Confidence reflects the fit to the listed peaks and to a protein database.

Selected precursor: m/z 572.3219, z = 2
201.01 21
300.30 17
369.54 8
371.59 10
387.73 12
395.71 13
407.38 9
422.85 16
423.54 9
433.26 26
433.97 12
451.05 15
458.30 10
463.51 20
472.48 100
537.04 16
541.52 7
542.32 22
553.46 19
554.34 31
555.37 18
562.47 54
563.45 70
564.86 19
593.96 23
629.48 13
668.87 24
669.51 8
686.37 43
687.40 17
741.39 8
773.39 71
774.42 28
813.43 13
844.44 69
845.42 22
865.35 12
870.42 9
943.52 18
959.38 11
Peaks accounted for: 542.32 (y5), 629.48 (y6), 686.37 (y7), 773.39 (y8), 844.44 (y9), 422.85 (y9(2+)), 943.52 (y10), 472.48 (y10(2+)), 537.04 (y11(2+)), 201.01 (b2), 458.30 (b5), 563.45 (precursor-H2O(2+)), 687.40 (y7 isotope), 774.42 (y8 isotope), 845.42 (y9 isotope)
What it could be:
1. AEVASGSPLGKK: very high
Chemical formula: C49H86N14O17
Theoretical neutral mass: 1142.6295 Da
Mass error: -0.3 ppm
Explained intensity: 57%
Protein's organism: Bemisia tabaci
Order not shown by the fragments: P8-K12

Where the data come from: The sample analysed here came from Bemisia tabaci. Sample conditions: material: whole adult insects; medium: cotton seedlings. Protein cleavage by trypsin. The measurements were made on LTQ Orbitrap Velos. Fragment m/z values are accurate only to about 0.5.